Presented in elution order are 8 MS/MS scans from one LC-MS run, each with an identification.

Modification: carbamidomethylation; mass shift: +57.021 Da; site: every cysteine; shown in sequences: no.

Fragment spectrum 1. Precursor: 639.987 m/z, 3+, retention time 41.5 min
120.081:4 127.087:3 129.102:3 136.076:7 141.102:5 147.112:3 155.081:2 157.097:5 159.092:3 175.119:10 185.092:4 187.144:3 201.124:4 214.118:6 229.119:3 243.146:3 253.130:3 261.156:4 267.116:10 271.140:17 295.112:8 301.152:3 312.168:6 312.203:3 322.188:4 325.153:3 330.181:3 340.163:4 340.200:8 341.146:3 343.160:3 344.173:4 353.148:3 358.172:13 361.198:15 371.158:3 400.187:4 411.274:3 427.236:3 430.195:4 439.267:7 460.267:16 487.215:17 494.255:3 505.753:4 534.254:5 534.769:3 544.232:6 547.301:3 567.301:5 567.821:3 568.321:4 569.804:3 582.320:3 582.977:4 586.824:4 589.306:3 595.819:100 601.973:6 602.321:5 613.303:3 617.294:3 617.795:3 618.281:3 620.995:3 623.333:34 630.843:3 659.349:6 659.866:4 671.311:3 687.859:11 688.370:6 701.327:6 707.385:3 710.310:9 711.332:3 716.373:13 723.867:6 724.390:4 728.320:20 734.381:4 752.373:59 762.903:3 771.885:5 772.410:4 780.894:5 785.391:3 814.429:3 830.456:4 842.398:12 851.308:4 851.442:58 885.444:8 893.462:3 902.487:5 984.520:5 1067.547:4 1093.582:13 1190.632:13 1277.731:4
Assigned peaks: internal GP-CO = 127.087, immonium Y = 136.076, internal GP = 155.081, internal PS-CO = 157.097, immonium W = 159.092, y_1 = 175.119, internal PS = 185.092, internal VE-CO = 201.124, internal VE = 229.119, y_4^2 = 312.168, internal PK(gg)-CO = 312.203, a_2 = 330.181, b_2-H2O = 340.163, internal PK(gg) = 340.200, b_2-NH3 = 341.146, y_2-NH3 = 344.173, b_2 = 358.172, y_2 = 361.198, internal EGPS = 371.158, internal SPK(gg) = 427.236, internal PK(gg)V = 439.267, y_3 = 460.267, b_3 = 487.215, b_8^2 = 534.254, b_4 = 544.232, y_8^2 = 595.819, y_4 = 623.333, y_10^2 = 687.859, y_10^2 isotope = 688.370, b_6-H2O = 710.310, y_11^2 = 716.373, b_6 = 728.320, y_5 = 752.373, y_12-H2O^2 = 771.885, y_12^2 = 780.894, y_6 = 851.442, y_7 = 1093.582, y_8 = 1190.632
Assignment: DK(gg)EGPSPK(gg)VEYVWR 85%; or other 15%

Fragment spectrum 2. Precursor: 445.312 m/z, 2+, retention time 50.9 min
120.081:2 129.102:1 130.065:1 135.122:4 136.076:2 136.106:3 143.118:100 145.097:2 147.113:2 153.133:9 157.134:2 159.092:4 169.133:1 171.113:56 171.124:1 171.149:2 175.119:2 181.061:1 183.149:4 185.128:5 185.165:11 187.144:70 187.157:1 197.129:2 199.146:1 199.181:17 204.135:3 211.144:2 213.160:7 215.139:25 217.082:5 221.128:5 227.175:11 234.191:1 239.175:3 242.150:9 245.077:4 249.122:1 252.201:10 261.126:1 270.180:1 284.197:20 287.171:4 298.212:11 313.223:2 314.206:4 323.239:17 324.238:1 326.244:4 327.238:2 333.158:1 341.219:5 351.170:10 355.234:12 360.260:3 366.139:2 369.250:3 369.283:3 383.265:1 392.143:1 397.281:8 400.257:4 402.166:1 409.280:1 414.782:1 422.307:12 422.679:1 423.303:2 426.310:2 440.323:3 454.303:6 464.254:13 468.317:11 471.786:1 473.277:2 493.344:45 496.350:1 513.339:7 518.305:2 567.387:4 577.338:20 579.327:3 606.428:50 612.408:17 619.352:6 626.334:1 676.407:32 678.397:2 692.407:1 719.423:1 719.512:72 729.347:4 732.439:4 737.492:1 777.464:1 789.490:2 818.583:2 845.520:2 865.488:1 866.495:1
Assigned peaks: y_1-H2O = 135.122, y_1-NH3 = 136.106, a_2 = 143.118, y_1 = 153.133, internal LA-CO = 157.134, b_2 = 171.113, internal LA = 185.128, internal VL-CO = 185.165, internal LL-CO = 199.181, internal VL = 213.160, internal LL = 227.175, y_2-H2O = 234.191, internal AVA = 242.150, y_2 = 252.201, internal VAV = 270.180, b_3 = 284.197, internal LLA = 298.212, y_3 = 323.239, y_3 isotope = 324.238, internal VLL = 326.244, internal AVAV = 341.219, internal LAVA = 355.234, y_7^2 = 360.260, a_4 = 369.283, b_4 = 397.281, y_4 = 422.307, y_4 isotope = 423.303, a_5 = 440.323, b_5 = 468.317, y_5 = 493.344, b_6 = 567.387, y_6 = 606.428, y_7 = 719.512, b_8 = 737.492, y_8 = 818.583
Assignment: AVLLAVAVK(+6) 99%

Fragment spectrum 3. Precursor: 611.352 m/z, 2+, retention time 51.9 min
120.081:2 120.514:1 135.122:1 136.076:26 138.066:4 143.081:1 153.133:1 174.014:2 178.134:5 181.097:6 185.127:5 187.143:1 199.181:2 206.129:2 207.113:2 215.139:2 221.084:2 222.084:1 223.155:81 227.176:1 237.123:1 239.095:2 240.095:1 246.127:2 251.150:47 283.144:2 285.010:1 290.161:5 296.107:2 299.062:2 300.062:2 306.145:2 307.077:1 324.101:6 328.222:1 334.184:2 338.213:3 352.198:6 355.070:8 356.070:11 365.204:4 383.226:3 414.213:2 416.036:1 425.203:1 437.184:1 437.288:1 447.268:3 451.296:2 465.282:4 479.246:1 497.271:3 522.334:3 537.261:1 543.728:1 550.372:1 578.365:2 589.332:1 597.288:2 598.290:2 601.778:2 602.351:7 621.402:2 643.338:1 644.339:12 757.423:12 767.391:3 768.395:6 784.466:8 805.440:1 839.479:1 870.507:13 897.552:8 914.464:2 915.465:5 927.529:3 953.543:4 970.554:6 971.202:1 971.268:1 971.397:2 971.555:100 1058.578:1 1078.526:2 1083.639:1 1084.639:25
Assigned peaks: immonium F = 120.081, y_1 = 185.127, internal IT-CO = 187.143, internal LI-CO = 199.181, internal IT = 215.139, a_2 = 223.155, internal LI = 227.176, b_2 = 251.150, internal ITL = 328.222, b_3-H2O = 334.184, b_3 = 352.198, y_3 = 383.226, a_4 = 437.288, b_4-H2O = 447.268, b_4 = 465.282, y_4 = 497.271, a_5 = 550.372, b_5 = 578.365, p-H2O^2 = 602.351, y_5 = 644.339, y_6 = 757.423, b_7 = 839.479, y_7 = 870.507, y_8-H2O = 953.543, y_8 = 971.555, y_9 = 1084.639
Assignment: HITLIFNPTR(+10) 99%

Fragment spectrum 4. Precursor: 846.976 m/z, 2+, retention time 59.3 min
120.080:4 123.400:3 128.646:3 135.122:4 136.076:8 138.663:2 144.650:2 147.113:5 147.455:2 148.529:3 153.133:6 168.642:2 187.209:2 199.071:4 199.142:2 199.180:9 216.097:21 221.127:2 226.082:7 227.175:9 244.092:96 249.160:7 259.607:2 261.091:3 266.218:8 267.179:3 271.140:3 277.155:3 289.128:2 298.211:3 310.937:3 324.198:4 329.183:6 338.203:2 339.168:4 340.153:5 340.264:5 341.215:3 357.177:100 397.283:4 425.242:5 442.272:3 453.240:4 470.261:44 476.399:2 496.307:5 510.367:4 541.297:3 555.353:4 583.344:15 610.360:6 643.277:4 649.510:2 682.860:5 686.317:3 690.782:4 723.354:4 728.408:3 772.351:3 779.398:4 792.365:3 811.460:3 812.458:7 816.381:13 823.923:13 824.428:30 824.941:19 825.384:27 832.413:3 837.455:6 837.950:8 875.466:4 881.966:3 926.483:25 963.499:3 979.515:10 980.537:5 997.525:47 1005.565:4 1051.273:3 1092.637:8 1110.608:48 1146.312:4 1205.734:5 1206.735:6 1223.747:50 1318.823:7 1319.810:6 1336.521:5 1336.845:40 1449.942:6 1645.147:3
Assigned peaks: y_1-H2O = 135.122, y_1 = 153.133, internal II-CO = 199.180, a_2 = 216.097, b_2-H2O = 226.082, internal II = 227.175, b_2 = 244.092, y_2 = 266.218, internal ILA = 298.211, a_3 = 329.183, b_3-H2O = 339.168, b_3-NH3 = 340.153, internal III = 340.264, b_3 = 357.177, a_4 = 442.272, b_4 = 470.261, y_4 = 496.307, a_5 = 555.353, b_5 = 583.344, y_8 = 926.483, y_9-H2O = 979.515, y_9 = 997.525, y_10 = 1110.608
Assignment: NEIIILANTTNTELK(+6) 99%

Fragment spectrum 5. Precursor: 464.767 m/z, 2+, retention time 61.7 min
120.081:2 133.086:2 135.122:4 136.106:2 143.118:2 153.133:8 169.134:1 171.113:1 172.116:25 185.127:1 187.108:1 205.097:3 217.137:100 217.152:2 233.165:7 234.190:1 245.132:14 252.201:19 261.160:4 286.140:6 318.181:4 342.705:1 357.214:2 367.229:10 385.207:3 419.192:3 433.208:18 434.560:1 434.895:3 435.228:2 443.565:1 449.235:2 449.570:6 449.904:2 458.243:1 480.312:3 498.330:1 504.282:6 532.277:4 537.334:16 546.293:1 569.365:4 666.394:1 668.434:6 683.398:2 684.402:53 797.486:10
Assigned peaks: immonium F = 120.081, y_1-H2O = 135.122, y_1-NH3 = 136.106, internal GI-CO = 143.118, y_1 = 153.133, internal GI = 171.113, internal FG = 205.097, a_2 = 217.137, internal IF-CO = 233.165, y_2-H2O = 234.190, b_2 = 245.132, y_2 = 252.201, internal IF = 261.160, internal GID = 286.140, internal IFG = 318.181, y_6^2 = 342.705, y_3 = 367.229, internal GIDV = 385.207, internal FGID = 433.208, y_4 = 480.312, y_5 = 537.334, y_6-H2O = 666.394, y_6 = 684.402, y_7 = 797.486
Assignment: MIFGIDVK(+6) 99%

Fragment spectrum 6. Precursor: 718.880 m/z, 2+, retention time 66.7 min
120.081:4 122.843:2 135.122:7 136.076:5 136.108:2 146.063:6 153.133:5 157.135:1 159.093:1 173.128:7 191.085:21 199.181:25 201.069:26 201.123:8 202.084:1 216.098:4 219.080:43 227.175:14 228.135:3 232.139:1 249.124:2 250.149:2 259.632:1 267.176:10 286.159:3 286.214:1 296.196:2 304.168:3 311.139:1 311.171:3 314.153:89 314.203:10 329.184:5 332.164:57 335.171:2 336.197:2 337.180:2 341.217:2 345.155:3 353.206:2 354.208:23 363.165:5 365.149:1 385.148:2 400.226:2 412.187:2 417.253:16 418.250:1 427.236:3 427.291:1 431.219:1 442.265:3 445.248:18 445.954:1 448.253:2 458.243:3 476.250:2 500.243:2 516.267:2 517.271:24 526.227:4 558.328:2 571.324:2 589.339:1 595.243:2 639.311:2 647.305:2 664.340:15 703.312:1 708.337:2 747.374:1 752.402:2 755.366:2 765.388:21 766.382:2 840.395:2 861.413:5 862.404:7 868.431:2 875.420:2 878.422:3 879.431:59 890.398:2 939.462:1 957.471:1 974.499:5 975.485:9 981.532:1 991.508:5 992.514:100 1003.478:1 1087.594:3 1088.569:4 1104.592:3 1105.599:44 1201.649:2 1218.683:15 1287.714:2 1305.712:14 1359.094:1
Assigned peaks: immonium F = 120.081, y_1-H2O = 135.122, immonium Y = 136.076, y_1-NH3 = 136.108, y_1 = 153.133, internal SL-CO = 173.128, a_2 = 191.085, internal LI-CO = 199.181, b_2-H2O = 201.069, internal SL = 201.123, internal SN = 202.084, internal NT = 216.098, b_2 = 219.080, internal LI = 227.175, internal IN = 228.135, internal TF = 249.124, y_2-NH3 = 250.149, y_2 = 267.176, internal SLI-H2O = 296.196, a_3 = 304.168, internal FY = 311.139, internal INT-H2O = 311.171, b_3-H2O = 314.153, internal SLI = 314.203, internal INT = 329.184, b_3 = 332.164, y_3-H2O = 336.197, y_3-NH3 = 337.180, internal IIN = 341.217, internal NTF-H2O = 345.155, y_3 = 354.208, internal NTF = 363.165, internal YSN = 365.149, internal TFY = 412.187, a_4 = 417.253, a_4 isotope = 418.250, b_4-H2O = 427.236, internal SLII = 427.291, internal IINT = 442.265, b_4 = 445.248, internal INTF = 476.250, y_4-NH3 = 500.243, y_4 = 517.271, internal NTFY = 526.227, b_5 = 558.328, y_5 = 664.340, y_6-H2O = 747.374, y_6 = 765.388, y_6 isotope = 766.382, y_7-H2O = 861.413, y_7-NH3 = 862.404, y_7 = 879.431, y_8-H2O = 974.499, y_8-NH3 = 975.485, y_8 = 992.514, y_9-H2O = 1087.594, y_9-NH3 = 1088.569, y_9 = 1105.599, y_10-NH3 = 1201.649, y_10 = 1218.683, y_11-H2O = 1287.714, y_11 = 1305.712
Assignment: MSLIINTFYSNK(+6) 99%

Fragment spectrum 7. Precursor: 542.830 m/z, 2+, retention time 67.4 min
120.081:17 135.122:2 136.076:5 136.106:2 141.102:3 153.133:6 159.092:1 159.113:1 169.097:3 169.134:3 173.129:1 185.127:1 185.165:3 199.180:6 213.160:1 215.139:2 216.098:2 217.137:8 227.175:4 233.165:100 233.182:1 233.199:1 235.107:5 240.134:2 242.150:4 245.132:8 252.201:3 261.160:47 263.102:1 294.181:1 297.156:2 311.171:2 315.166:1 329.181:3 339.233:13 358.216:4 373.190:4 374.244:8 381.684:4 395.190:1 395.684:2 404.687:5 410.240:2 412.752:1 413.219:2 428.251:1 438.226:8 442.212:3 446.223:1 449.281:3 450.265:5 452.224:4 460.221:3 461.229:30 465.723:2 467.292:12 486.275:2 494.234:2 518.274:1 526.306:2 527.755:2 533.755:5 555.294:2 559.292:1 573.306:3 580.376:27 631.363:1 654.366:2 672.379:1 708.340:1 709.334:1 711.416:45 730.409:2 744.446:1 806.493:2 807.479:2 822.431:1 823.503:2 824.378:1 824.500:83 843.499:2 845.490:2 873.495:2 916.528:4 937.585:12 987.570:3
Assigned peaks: immonium F = 120.081, y_1-H2O = 135.122, y_1-NH3 = 136.106, y_1 = 153.133, internal LL-CO = 199.180, internal QS = 216.098, internal LM-CO = 217.137, internal LL = 227.175, a_2 = 233.165, internal LQ = 242.150, internal LM = 245.132, y_2 = 252.201, b_2 = 261.160, internal QSV-H2O = 297.156, internal LQS-H2O = 311.171, internal QSV = 315.166, internal LQS = 329.181, y_3 = 339.233, internal LLM = 358.216, internal MLQ = 373.190, b_3 = 374.244, y_7^2 = 412.752, internal LQSV = 428.251, y_4-H2O = 449.281, y_4-NH3 = 450.265, internal MLQS = 460.221, y_4 = 467.292, internal LMLQ = 486.275, y_5 = 580.376, y_6 = 711.416, y_7-H2O = 806.493, y_7-NH3 = 807.479, y_7 = 824.500, y_8 = 937.585
Assignment: FLLMLQSVK(+6) 99%

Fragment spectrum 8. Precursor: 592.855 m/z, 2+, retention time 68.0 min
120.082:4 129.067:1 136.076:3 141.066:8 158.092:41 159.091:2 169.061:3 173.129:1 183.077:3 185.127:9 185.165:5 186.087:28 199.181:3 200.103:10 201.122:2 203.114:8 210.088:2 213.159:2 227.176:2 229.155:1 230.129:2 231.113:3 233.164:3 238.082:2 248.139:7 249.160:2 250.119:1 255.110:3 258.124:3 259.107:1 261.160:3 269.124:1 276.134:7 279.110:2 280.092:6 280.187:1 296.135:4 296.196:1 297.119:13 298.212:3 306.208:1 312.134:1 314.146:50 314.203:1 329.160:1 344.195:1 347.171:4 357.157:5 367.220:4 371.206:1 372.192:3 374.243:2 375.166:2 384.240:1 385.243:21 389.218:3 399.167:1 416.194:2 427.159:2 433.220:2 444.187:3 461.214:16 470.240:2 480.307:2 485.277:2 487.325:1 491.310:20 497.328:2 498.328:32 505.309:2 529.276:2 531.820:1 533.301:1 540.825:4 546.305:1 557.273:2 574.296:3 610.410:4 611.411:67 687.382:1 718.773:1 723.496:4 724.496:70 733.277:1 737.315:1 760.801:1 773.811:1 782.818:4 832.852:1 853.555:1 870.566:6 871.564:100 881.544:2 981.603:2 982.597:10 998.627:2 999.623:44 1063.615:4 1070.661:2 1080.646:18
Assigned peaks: immonium F = 120.082, a_2 = 158.092, b_2-NH3 = 169.061, internal IS-CO = 173.129, y_1 = 185.127, b_2 = 186.087, internal II-CO = 199.181, internal AQ = 200.103, internal IS = 201.122, internal II = 227.176, internal FI-CO = 233.164, internal QF-CO = 248.139, internal FI = 261.160, internal QF = 276.134, b_3-H2O = 296.135, internal IIS-H2O = 296.196, b_3-NH3 = 297.119, y_2 = 298.212, y_5^2 = 306.208, b_3 = 314.146, internal IIS = 314.203, internal AQF = 347.171, internal FII = 374.243, y_3 = 385.243, internal QFI = 389.218, a_4 = 433.220, b_4-NH3 = 444.187, b_4 = 461.214, internal FIII = 487.325, y_8-H2O^2 = 491.310, y_4 = 498.328, a_5 = 546.305, b_5-NH3 = 557.273, b_5 = 574.296, y_5 = 611.411, b_6 = 687.382, y_6 = 724.496, y_7-H2O = 853.555, y_7 = 871.564, y_8-H2O = 981.603, y_8 = 999.623, y_9 = 1070.661
Assignment: NAQFIIISLR(+10) 99%

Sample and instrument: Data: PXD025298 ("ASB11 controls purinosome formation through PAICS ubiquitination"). Organism(s): Homo sapiens. The study asks how the E3 ligase adaptor ASB11 controls purinosome formation through ubiquitination of the purine synthesis enzyme PAICS. Cells overexpressing ASB11 (heavy SILAC) or an empty vector (light SILAC) were treated with MG132 and mixed, and ubiquitinated peptides were enriched to map ASB11 substrates. SILAC-labelled (Arg10/Lys6 vs light) human kidney cells treated with 1 mM MG132 for 16 h; urea lysis, Lys-C/trypsin digestion, anti-K-ε-GG ubiquitin remnant enrichment, nanoLC-MS/MS on Orbitrap Elite. The sample: material: kidney cells; treatment: proteasome inhibitor MG132; dose: 1 mM; time: 16 hours; medium: SILAC DMEM with 10% dialyzed fetal bovine serum; extract: K-ε-GG ubiquitin remnant peptide enrichment; method: SILAC (heavy Arg10/Lys6 vs light), Orbitrap Elite; silac mix: ASB11 overexpression (heavy) vs empty vector (light). Proteolytic enzyme: trypsin. Fragmented using HCD.